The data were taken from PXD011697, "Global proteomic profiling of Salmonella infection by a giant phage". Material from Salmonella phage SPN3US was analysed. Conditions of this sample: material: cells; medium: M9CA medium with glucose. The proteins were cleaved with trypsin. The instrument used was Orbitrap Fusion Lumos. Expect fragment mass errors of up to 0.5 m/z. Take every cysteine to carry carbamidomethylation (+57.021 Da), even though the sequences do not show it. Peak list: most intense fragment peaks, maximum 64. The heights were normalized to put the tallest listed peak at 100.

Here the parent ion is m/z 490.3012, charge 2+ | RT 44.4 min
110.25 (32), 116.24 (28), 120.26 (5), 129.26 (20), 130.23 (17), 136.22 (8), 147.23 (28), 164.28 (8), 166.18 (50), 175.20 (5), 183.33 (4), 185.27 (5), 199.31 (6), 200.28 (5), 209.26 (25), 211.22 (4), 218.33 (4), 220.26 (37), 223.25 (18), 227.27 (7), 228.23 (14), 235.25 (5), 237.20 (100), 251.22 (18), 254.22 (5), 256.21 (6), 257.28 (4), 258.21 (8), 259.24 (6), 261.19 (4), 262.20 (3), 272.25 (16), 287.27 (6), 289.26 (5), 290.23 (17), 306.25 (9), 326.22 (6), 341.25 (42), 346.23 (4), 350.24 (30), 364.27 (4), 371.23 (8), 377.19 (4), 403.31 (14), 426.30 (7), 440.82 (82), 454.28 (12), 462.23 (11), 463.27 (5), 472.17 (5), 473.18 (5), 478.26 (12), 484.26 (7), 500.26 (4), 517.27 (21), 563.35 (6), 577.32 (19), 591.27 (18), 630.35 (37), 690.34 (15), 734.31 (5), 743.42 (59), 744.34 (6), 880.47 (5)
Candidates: {"VHIINLE[+14.0157]K": "90%"}
Formula: C45H78N12O12
Calculated mass: 978.5862 Da
Precursor error: +1.7 ppm
Matched intensity: 51%
Precursor neutral mass: 978.588 Da
Order taken from the database: none
Fragment ions:
237.20,b2+
440.82,y7++
743.42,y6+
630.35,y5+
110.25,imm(H)
350.24,b3+
147.23,y1+
209.26,a2+
517.27,y4+
577.32,b5+
290.23,y2+
272.25,y2-H2O+
690.34,b6+
403.31,y3+
744.34,y6+ 13C
880.47,y7+
500.26,y4-NH3+